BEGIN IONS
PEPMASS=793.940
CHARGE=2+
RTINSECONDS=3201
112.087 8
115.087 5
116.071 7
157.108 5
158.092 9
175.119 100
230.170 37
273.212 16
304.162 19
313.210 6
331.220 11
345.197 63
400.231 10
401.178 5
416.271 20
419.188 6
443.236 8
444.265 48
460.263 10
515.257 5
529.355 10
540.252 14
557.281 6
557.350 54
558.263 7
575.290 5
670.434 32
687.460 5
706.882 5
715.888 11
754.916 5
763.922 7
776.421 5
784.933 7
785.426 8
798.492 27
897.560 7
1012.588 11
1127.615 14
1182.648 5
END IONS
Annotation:
175.119: y1 +R
331.220: y2 +R
460.263: y3 +E
575.290: y4 +D
345.197: b1 +(tmt)-D
444.265: b2 +V
557.350: b3 +L
670.434: b4 +L
798.492: b5 +Q
897.560: b6 +V
1012.588: b7 +D
1127.615: b8 +D
706.882: b10++ +ER
157.108: y1-H2O
158.092: y1-NH3
313.210: y2-H2O
443.236: y3-NH3
557.281: y4-H2O
558.263: y4-NH3
416.271: a2
529.355: a3
784.933: prec-H2O++
785.426: prec-NH3++
401.178: DER internal
112.087: immonium R-NH3
230.170: whole tag
Sequence: (tmt)-DVLLQVDDERR
Reliability: 0.99
Calculated mass: 1585.8627 Da
Intensity explained: 81%
Backbone bonds with an ion: 10 of 10
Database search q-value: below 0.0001
Source protein: Myosin-9 (MYH9, P35579)
Location: 1846-1856
Precursor neutral mass: 1585.865 Da

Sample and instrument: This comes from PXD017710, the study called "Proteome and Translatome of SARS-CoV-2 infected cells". Origin (species): Homo sapiens. Recorded for this sample: run type: fraction series; material: cells; fraction: 2. Protein cleavage by trypsin. Which instrument and fragmentation? Q Exactive HF and HCD.